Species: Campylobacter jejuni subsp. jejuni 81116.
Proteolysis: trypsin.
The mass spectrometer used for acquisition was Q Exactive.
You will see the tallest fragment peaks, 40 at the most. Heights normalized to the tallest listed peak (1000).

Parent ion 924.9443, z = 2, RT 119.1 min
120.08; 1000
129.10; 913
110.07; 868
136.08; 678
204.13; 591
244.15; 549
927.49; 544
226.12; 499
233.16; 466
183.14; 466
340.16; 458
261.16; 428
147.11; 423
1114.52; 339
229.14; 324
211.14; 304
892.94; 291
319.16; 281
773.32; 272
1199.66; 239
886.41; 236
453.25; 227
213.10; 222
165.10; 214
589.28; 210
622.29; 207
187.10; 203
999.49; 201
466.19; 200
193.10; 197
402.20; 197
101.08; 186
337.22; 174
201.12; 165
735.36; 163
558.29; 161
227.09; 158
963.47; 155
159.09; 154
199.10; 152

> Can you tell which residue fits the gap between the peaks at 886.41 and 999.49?
Measured gap 113.08 versus residue mass 113.08: a match to leucine or isoleucine (L/I).

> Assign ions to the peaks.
[(110.07, "H immonium"), (120.08, "F immonium"), (233.16, "a2"), (261.16, "b2"), (319.16, "y3"), (466.19, "y4"), (558.29, "y6-CH4SO"), (622.29, "y6"), (735.36, "y7"), (773.32, "b6"), (886.41, "b7"), (892.94, "parent-CH4SO 2+"), (963.47, "y9"), (999.49, "b8"), (1114.52, "b9")]

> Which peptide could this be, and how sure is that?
{"FLMDHELLDIGVM[Oxidation]DGK": "almost certain"}

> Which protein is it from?
L-aspartate oxidase (CJS35_05295, A0A5T1SNQ8), residues 192 to 207; it is shared, with other genes numbering 2.

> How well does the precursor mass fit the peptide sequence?
That is an error of -3.1 ppm, since the calculated m/z is 924.9472.

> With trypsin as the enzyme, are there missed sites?
No site was missed.